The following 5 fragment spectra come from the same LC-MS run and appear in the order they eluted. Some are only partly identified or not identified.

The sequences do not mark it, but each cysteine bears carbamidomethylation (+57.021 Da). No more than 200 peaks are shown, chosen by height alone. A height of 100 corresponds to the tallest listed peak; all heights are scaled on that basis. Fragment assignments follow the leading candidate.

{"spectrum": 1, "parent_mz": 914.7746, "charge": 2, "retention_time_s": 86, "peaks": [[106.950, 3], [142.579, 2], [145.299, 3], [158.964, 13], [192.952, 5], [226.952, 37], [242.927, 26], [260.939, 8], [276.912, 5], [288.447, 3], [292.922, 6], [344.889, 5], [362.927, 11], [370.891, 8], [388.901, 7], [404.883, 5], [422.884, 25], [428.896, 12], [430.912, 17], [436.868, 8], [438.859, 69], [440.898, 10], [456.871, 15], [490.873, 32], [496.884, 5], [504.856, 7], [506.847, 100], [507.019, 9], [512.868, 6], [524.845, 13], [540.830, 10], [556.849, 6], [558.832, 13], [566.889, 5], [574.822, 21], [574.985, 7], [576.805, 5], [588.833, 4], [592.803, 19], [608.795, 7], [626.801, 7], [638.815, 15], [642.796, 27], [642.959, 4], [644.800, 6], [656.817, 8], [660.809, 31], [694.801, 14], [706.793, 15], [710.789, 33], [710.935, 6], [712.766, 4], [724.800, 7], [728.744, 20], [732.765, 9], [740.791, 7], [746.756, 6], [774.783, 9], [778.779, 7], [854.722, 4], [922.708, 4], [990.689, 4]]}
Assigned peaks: no assignments
First choice: no confident match

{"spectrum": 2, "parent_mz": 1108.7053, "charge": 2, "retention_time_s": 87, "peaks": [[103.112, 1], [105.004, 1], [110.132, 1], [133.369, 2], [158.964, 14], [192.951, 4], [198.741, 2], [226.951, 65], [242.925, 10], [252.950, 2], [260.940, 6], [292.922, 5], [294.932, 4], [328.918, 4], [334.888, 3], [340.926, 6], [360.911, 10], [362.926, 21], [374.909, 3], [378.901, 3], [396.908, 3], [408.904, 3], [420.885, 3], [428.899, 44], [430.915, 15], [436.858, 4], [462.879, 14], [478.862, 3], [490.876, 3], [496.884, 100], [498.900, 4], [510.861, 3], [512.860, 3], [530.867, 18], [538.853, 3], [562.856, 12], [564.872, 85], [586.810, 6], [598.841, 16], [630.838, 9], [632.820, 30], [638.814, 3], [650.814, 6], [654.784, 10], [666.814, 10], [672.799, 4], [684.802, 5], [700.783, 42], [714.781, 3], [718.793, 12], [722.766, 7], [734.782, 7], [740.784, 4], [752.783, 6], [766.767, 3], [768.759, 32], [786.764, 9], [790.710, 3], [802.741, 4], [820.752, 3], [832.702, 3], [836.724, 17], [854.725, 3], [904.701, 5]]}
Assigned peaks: no assignments
First choice: no peptide assigned

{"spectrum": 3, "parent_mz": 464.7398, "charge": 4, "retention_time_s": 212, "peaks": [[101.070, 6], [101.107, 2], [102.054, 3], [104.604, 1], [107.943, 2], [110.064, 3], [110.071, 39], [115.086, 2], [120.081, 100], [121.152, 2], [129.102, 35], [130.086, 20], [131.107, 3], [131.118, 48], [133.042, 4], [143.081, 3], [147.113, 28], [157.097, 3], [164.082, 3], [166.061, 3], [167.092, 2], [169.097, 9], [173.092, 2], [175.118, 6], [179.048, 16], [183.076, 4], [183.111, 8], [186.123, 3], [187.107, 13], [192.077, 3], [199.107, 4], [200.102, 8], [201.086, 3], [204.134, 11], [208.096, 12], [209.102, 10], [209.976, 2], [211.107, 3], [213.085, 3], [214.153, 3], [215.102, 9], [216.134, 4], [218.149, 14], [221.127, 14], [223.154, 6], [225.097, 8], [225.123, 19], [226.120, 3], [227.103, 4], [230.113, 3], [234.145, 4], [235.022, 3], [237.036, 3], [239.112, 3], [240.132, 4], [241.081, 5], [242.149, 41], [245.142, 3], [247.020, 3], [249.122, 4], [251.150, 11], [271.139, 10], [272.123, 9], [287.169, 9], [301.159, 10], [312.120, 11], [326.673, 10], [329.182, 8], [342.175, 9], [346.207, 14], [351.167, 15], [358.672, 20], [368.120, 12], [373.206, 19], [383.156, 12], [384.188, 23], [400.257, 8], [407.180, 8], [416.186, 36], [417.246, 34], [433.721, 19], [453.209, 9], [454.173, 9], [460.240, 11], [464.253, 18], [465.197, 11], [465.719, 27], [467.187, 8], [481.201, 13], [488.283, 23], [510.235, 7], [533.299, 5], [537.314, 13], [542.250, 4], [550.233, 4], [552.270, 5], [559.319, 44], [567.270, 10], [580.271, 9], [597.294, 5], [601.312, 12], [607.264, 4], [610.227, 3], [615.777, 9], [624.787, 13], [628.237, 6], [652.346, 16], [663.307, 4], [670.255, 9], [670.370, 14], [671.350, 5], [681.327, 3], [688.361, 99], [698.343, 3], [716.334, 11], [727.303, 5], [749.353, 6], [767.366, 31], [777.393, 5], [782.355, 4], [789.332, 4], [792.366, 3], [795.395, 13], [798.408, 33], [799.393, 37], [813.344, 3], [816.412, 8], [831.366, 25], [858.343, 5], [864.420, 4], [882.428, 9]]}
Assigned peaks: no assignments
First choice: unknown

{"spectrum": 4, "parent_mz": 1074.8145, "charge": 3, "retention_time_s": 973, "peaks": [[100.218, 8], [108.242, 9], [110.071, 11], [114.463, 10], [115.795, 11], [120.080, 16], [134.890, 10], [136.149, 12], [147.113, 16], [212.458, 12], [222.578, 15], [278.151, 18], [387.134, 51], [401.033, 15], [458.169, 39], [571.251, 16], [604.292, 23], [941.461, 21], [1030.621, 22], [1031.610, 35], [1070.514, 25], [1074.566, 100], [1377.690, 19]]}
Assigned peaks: no assignments
First choice: no confident match

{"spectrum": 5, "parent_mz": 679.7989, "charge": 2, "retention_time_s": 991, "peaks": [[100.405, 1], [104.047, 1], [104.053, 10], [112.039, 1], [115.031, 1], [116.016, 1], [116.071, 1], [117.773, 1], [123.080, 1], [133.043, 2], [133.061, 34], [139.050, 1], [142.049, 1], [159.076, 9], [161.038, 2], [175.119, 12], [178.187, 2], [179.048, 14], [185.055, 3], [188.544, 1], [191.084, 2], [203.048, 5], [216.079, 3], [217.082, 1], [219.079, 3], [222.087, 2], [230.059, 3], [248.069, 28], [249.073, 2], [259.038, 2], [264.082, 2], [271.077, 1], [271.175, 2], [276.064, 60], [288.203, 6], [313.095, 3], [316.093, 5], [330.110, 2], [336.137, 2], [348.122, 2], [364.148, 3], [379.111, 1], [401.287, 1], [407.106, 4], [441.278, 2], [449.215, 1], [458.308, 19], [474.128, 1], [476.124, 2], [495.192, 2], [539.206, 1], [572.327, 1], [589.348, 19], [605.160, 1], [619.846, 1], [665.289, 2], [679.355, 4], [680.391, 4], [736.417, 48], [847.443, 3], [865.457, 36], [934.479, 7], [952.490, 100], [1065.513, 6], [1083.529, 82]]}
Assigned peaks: no assignments
First choice: no reliable match

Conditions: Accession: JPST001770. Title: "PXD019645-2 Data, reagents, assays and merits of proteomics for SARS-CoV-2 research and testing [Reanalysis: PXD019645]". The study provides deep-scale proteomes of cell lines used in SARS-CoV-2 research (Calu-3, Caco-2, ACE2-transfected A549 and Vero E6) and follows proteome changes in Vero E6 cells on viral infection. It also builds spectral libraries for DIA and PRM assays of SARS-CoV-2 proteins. Protease used: trypsin. Instrument used: Orbitrap Fusion Lumos.